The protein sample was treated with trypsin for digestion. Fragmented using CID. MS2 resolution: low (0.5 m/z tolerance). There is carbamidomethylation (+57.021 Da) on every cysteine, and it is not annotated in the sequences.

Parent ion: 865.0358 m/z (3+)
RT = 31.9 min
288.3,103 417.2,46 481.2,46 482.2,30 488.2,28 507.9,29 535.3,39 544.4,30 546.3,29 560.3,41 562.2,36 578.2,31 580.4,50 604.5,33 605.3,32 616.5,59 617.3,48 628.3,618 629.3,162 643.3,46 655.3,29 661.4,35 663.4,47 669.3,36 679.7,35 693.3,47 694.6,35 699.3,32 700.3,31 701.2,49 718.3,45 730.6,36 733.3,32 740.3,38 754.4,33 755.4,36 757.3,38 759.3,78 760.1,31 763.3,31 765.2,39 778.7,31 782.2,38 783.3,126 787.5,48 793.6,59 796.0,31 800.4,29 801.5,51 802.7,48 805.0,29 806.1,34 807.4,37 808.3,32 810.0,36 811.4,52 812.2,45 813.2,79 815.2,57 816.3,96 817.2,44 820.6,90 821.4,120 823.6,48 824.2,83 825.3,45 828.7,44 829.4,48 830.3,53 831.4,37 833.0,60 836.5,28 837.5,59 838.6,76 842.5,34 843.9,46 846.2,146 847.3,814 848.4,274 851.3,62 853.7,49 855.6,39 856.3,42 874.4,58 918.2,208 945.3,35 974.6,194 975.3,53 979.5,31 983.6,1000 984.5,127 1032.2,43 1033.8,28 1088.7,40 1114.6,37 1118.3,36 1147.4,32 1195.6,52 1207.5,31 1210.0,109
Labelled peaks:
417.2	y4
628.3	y7 +PGG
759.3	y8 +M
874.4	y9 +D
669.3	b5
740.3	b6 +A
918.2	b15^2
983.6	b16^2 +M
974.6	b16-18^2
1210.0	b22^2 or y22-18^2
629.3	y7+i
760.1	y8+i
Proposed sequence: RQQQQAQEAYDEDEDMPGGGGQR
Certainty: firm, 99%
Modifications: none; Elemental formula: C102H157N35O43S; Share of listed intensity explained: 33%; Bonds covered: 6 of 22; Order not fixed by the main ion series: R1-Q5, Q7-E14, P17-G19, G20-R23